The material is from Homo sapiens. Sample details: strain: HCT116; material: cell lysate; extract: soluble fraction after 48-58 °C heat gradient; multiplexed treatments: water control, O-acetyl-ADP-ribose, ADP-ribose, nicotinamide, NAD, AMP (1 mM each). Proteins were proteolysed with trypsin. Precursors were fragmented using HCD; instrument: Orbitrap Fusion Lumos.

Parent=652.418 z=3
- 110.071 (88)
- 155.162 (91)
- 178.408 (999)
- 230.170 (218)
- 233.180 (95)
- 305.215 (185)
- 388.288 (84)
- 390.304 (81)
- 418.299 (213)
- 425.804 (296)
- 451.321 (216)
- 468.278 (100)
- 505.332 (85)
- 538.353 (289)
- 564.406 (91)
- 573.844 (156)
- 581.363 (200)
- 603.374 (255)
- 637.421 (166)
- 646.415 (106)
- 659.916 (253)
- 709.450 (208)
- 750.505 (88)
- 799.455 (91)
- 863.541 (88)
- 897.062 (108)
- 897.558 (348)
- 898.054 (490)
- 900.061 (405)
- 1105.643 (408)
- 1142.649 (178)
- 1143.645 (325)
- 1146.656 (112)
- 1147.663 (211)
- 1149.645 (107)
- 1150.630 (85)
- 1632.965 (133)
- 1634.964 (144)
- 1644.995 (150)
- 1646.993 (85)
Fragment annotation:
451.321	y1
538.353	y2
637.421	y3
750.505	y4
1105.643	y7
418.299	b1
425.804	b2²⁺
603.374	b5²⁺
659.916	b6²⁺
709.450	b7²⁺
390.304	a1
646.415	precursor-H2O³⁺
305.215	cleaved tag
Proposed peptide: (+304.21)-LK(+304.21)PEELVSK(+304.21) (99%)
Modified residues: a TMTpro tag on the N-terminus, a TMTpro tag on K2 and a TMTpro tag on K9 | Molecular formula: C71[13C]21H158N14[15N]6O24 | Calculated monoisotopic mass: 1954.2284 Da | Cleavages seen: 6 of 8 | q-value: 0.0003 | Protein: Death-inducer obliterator 1 (DIDO1, Q9BTC0) | Observed mass: 1954.232 Da